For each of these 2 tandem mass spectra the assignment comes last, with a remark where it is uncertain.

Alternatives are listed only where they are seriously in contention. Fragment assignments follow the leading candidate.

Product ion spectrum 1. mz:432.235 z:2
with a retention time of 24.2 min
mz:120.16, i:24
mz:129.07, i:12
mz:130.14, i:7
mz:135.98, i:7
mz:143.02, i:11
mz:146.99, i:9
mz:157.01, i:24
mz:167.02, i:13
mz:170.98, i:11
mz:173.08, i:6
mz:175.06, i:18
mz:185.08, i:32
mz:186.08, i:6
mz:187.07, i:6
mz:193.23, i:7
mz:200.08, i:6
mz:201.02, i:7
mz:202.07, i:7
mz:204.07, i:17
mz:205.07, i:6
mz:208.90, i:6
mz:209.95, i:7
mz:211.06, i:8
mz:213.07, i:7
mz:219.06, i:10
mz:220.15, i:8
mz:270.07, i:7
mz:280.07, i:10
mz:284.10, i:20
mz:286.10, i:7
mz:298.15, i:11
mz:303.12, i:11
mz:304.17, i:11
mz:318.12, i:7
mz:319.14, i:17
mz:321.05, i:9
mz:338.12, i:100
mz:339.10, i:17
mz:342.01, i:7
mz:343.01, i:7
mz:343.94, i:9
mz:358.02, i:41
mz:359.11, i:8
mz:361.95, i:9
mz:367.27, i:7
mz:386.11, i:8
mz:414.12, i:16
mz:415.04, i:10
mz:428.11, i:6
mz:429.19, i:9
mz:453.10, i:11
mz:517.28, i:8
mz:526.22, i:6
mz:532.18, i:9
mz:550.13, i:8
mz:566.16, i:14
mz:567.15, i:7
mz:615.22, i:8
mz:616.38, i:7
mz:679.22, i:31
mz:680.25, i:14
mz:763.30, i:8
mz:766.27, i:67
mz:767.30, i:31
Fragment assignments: 135.98 (Y immonium) | 157.01 (a2 or y1-18) | 167.02 (b2-18) | 175.06 (y1) | 185.08 (b2) | 270.07 (a3) | 280.07 (b3-18) | 298.15 (b3) | 321.05 (y2-17) | 338.12 (y2) | 453.10 (y3) | 526.22 (b5) | 566.16 (y4) | 567.15 (y4 13C) | 679.22 (y5) | 680.25 (y5 13C) | 766.27 (y6) | 767.30 (y6 13C)
Assignment: PSLIDYR
Reliability: firm, 99%
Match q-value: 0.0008
From protein: UDP-glucuronosyltransferase 2A3 (UGT2A3, Q6UWM9)
Neutral mass: 862.455 Da

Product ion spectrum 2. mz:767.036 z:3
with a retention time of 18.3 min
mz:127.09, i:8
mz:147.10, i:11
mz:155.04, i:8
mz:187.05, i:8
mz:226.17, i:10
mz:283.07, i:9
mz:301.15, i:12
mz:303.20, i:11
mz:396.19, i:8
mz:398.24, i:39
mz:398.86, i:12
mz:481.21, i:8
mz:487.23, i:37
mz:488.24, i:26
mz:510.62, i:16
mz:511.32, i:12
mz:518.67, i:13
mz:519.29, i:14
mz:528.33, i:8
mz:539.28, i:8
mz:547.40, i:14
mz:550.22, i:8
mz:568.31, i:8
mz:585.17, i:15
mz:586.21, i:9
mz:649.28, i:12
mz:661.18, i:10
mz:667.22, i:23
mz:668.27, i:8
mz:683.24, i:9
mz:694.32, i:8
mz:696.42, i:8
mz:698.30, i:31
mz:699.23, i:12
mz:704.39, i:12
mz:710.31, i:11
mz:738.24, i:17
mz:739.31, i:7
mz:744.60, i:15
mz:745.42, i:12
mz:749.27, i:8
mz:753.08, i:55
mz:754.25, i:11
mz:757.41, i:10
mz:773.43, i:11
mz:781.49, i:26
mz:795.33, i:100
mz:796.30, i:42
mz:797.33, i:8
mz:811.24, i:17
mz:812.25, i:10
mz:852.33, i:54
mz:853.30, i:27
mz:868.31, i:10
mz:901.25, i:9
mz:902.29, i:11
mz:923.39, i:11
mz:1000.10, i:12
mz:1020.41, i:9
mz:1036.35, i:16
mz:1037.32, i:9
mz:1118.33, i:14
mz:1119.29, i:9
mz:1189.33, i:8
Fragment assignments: 147.10 (y1) | 187.05 (b2) | 283.07 (b4-18) | 301.15 (b4) | 303.20 (y3) | 518.67 (y11^2) | 528.33 (y5) | 547.40 (y12^2) | 550.22 (b7-18) | 585.17 (y6) | 649.28 (b8-18) | 667.22 (b8) | 668.27 (b8 13C) | 698.30 (y7) | 699.23 (y7 13C) | 704.39 (y16^2) | 738.24 (b9) | 739.31 (b9 13C) | 753.08 (y17^2 or b19^2) | 781.49 (y18^2) | 795.33 (y8) | 796.30 (y8 13C) | 852.33 (y9) | 853.30 (y9 13C) | 923.39 (y10) | 1000.10 (y23^2) | 1036.35 (y11) | 1037.32 (y11 13C)
Assignment: GEGGPP[Oxidation]GVAGPP[Oxidation]GGSGP[Oxidation]AGPP[Oxidation]GPQGVK
Reliability: speculative, 20%
Competing matches: GEGGP[Oxidation]PGVAGPP[Oxidation]GGSGP[Oxidation]AGPP[Oxidation]GPQGVK, speculative, 20%; GEGGPP[Oxidation]GVAGPP[Oxidation]GGSGPAGP[Oxidation]P[Oxidation]GPQGVK, speculative, 10%; GEGGPP[Oxidation]GVAGP[Oxidation]P[Oxidation]GGSGPAGPP[Oxidation]GPQGVK, speculative, 5%
The site of the modification is ambiguous.
Neutral mass: 2298.086 Da

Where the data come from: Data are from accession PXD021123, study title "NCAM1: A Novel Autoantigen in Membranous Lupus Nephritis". Material from Homo sapiens was analysed. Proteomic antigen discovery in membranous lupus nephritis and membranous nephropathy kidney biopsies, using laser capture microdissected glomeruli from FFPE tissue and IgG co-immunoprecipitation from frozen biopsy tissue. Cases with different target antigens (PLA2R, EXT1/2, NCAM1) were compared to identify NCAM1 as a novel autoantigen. The enzyme used for digestion was trypsin. MS used: Orbitrap Fusion Lumos. MS2 resolution: low (0.5 m/z tolerance).